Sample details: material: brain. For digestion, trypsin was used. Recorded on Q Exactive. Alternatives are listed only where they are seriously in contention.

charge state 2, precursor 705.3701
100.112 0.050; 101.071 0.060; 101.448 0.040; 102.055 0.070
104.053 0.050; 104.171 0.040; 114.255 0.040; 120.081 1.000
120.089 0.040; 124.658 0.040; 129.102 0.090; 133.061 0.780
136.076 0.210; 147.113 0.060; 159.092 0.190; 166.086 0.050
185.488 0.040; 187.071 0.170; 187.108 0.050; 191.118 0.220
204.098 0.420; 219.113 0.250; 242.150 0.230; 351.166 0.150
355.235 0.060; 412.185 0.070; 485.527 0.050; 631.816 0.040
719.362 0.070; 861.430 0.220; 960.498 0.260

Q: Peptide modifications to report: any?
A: Nope.

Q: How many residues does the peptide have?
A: 12 amino acid residues.

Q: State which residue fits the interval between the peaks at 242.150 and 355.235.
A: Subtraction gives 113.085, which matches the residue mass of leucine or isoleucine (L/I) (113.084).

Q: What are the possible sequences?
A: LQLEYVDVVFAN
Estimated probability: 99%

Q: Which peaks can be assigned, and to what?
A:
133.061	y1
204.098	y2
351.166	y3
242.150	b2
355.235	b3
861.430	b7
960.498	b8
187.071	y2-17
191.118	internal FA-28
219.113	internal FA
101.071	Imm-Q
102.055	Imm-E
120.081	Imm-F
136.076	Imm-Y

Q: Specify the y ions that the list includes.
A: y1, y2 and y3.

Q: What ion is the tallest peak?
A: The peak at m/z 120.081 belongs to Imm-F, i.e. the immonium ion of phenylalanine.

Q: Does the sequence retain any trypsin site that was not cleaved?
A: None.